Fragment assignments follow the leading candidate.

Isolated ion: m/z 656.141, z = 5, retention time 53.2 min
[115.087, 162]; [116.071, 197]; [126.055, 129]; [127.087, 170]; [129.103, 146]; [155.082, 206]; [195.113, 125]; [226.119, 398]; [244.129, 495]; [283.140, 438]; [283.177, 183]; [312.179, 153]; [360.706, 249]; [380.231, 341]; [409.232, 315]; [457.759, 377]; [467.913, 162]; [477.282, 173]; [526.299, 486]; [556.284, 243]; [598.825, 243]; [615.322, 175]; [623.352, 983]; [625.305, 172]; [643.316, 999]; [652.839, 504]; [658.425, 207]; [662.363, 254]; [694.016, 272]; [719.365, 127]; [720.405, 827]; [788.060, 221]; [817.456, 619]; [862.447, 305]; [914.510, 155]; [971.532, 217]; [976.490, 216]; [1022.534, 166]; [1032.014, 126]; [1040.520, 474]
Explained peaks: {"y2": 244.129, "y5": 526.299, "y6": 623.352, "y6++": 312.179, "y7": 720.405, "y7++": 360.706, "y8": 817.456, "y8++": 409.232, "y9": 914.510, "y9++": 457.759, "y10": 971.532, "y12++": 598.825, "b5": 556.284, "b6": 643.316, "b10": 1022.534, "b13++": 652.839, "b14+++": 467.913, "b17++": 862.447, "b20++": 976.490, "b21++": 1040.520, "b21+++": 694.016, "b24+++": 788.060, "y2-H2O": 226.119, "b6-H2O": 625.305, "b12-H2O++": 615.322, "b21-NH3++": 1032.014, "internal PG-CO": 127.087, "internal PG": 155.082, "internal PP": 195.113, "internal PQG": 283.140, "internal PGK": 283.177, "internal PPGK": 380.231, "internal PPGKP": 477.282}
Top hit: SRSPQSPPGKPQGPPPQGGNQPQGPPPPPGKPQ as its M+1 isotope
Posterior probability: 90%
Modifications: none
Formula: C143H223N45O44
Calculated mass: 3274.6596 Da
Bond coverage: 15 of 32
Protein: Basic salivary proline-rich protein 1 (PRB1, P04280)
Precursor neutral mass: 3275.669 Da (M+1 peak)
Residues whose order the peaks leave open: S1-Q5, P7-K10, P11-G13, P15-Q17, G18-N20, P22-Q23, P29-K31, P32-Q33

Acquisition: The sample is from Homo sapiens. Sample conditions: material: stimulated saliva; extract: LysC and trypsin digest; method: nano-LC C18 reversed phase, Q Exactive HF, top12 DDA HCD. The experiment used HCD for fragmentation.